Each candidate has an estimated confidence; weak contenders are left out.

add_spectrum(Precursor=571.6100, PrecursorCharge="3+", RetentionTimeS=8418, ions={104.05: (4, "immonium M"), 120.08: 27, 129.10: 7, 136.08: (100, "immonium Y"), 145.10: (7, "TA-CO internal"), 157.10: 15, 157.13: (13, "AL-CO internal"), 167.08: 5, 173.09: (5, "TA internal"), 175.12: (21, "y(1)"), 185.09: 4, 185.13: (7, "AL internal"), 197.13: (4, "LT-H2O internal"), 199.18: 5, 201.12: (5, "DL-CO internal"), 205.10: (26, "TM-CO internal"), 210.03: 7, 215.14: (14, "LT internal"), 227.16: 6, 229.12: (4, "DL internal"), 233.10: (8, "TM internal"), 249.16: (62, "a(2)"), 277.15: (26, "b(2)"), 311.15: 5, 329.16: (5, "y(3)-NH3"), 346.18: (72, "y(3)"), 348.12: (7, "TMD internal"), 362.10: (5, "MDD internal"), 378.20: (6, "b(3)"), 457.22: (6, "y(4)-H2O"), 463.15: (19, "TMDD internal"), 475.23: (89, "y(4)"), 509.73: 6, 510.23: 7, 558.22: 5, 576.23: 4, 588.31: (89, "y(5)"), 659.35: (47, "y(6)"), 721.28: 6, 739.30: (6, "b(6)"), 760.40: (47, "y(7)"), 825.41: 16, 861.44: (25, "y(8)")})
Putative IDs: {"YLTMDDLTTALEGNR": "high"}
Modified residues: none
Calculated monoisotopic mass: 1711.8087 Da
Precursor mass error: -0.3 ppm
Matched intensity: 85%
Bonds covered: 10 of 14
Source protein: Branched-chain-amino-acid aminotransferase, cytosolic (BCAT1, P54687)
Taxon: Homo sapiens
Measured neutral mass: 1711.808 Da
Stretches of unproven order: Y1-L2, M4-D6, G13-N14

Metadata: The specimen is from Homo sapiens. Sample details: strain: U2OS; material: cells. The protease here was trypsin. Data were collected on Q Exactive.